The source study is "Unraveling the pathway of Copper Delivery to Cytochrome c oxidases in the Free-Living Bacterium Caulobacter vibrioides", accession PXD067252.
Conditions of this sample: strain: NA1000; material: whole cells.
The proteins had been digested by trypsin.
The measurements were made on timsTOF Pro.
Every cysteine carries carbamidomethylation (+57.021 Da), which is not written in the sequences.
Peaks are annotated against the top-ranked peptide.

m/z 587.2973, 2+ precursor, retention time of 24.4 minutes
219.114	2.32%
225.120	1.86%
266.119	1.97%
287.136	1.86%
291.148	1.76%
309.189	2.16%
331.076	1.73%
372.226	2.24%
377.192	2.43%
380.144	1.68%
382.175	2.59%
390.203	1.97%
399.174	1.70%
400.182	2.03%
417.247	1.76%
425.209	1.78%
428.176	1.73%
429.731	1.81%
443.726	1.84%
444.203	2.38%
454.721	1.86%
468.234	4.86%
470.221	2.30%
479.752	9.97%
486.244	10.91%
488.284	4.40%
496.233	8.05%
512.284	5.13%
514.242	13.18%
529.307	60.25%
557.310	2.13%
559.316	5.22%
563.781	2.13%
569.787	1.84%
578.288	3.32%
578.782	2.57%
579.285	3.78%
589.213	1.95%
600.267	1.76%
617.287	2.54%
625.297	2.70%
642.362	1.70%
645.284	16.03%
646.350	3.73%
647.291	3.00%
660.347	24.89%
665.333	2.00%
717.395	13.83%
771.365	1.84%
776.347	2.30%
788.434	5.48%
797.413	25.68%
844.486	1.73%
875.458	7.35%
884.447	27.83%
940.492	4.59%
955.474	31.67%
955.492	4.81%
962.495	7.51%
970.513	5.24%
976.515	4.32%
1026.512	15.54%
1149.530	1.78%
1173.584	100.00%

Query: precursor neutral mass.
The calculation (m/z − 1.00728) × 2 returns 1172.580 Da.

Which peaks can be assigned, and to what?
529.307: y5
660.347: y6 +M
797.413: y7 +H
884.447: y8 +S
955.474: y9 +A
1026.512: y10 +A
219.114: b2 +FA
514.242: b5 +ASH
645.284: b6 +M
400.182: b8++ +PG
512.284: y5-NH3
390.203: y7-H2O++
496.233: b5-H2O
486.244: a5
617.287: a6
578.288: precursor-H2O++
578.782: precursor-NH3++
1173.584: precursor

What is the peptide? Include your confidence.
1. FAASHMPGSLR: 99%

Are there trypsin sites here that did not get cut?
No missed cleavages.

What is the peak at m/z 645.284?
The identity of the m/z 645.284 peak is b6: the first 6 residues (FAASHM), charge 1+.

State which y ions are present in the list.
y5, y6, y7, y8, y9 and y10.

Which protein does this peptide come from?
SDR family dehydrogenase, group 9 (CCNA_03061, A0A0H3CC91), residues 254 to 264.